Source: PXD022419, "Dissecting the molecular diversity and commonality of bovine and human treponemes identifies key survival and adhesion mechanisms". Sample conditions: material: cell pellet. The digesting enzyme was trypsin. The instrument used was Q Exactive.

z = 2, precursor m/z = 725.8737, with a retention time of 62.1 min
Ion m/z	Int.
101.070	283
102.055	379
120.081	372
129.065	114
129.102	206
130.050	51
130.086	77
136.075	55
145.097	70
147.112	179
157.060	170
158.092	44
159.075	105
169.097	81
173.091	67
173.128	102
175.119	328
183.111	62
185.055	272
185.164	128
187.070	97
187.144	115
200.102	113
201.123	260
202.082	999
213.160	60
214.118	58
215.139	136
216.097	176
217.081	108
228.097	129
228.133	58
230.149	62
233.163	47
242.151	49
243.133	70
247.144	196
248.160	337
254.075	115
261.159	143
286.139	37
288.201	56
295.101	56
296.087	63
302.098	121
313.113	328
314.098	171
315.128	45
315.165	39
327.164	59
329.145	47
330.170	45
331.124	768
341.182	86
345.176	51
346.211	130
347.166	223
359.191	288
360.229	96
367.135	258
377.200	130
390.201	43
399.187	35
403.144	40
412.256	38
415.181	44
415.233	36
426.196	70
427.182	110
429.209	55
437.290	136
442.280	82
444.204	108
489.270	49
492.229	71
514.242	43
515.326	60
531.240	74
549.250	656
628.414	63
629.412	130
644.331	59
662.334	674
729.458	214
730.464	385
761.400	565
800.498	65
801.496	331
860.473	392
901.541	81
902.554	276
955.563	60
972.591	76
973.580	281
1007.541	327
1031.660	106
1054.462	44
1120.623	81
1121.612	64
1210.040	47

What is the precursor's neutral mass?
With 1.00728 as the proton mass, (m/z − 1.00728) × 2 = 1449.733 Da.

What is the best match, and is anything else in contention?
NSELFVVIGDETK
Est. probability: 0.99

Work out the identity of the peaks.
147.112 y1 | 248.160 y2 | 377.200 y3 | 492.229 y4 | 549.250 y5 | 662.334 y6 | 761.400 y7 | 860.473 y8 | 1007.541 y9 | 1120.623 y10 | 202.082 b2 | 331.124 b3 | 444.204 b4 | 129.102 y1-H2O | 130.086 y1-NH3 | 230.149 y2-H2O | 359.191 y3-H2O | 531.240 y5-H2O | 185.055 b2-NH3 | 313.113 b3-H2O | 314.098 b3-NH3 | 426.196 b4-H2O | 427.182 b4-NH3 | 185.164 internal VI-CO | 213.160 internal VI | 215.139 internal EL-CO | 217.081 internal SE | 233.163 internal LF-CO | 243.133 internal EL | 247.144 internal FV | 261.159 internal LF | 286.139 internal IGD | 302.098 internal GDE | 346.211 internal FVV | 360.229 internal LFV | 390.201 internal ELF | 403.144 internal GDET | 415.181 internal IGDE | 489.270 internal ELFV | 102.055 imm. E | 120.081 imm. F

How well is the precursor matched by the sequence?
The deviation from the calculated m/z of 725.8748 is -1.6 ppm.